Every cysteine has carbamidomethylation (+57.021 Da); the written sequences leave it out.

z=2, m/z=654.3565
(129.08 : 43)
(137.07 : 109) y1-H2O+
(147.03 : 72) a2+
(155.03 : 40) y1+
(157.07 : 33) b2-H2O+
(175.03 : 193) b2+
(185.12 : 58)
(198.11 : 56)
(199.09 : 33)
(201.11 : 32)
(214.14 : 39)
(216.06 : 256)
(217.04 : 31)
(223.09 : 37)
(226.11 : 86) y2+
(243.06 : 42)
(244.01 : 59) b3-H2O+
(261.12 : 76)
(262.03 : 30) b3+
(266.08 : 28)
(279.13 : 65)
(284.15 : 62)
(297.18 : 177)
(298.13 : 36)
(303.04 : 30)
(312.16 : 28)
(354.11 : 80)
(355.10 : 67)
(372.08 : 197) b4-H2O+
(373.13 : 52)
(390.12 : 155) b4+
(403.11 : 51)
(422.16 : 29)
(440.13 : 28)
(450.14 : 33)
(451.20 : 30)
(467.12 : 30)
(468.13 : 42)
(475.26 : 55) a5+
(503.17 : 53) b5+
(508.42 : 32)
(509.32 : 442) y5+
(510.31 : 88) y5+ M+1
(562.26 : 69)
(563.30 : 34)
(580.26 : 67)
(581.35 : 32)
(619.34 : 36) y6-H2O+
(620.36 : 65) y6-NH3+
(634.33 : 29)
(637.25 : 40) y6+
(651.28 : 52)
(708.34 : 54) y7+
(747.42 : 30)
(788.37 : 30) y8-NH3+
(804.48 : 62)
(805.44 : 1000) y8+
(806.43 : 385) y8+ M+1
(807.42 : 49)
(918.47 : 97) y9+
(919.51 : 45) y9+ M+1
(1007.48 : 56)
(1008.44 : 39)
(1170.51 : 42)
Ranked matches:
1) SSSQIPAQPSVAK[Label:13C(6)15N(2)]	0.99
PTMs: a heavy SILAC label on K13; Organism: Homo sapiens; Neutral mass: 1306.698 Da

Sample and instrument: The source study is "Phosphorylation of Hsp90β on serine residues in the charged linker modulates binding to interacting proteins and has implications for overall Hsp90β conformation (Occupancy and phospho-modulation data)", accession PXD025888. The sample was prepared from Homo sapiens. Tandem mass spectra were obtained on Orbitrap Fusion. Fragment m/z values are accurate only to about 0.5.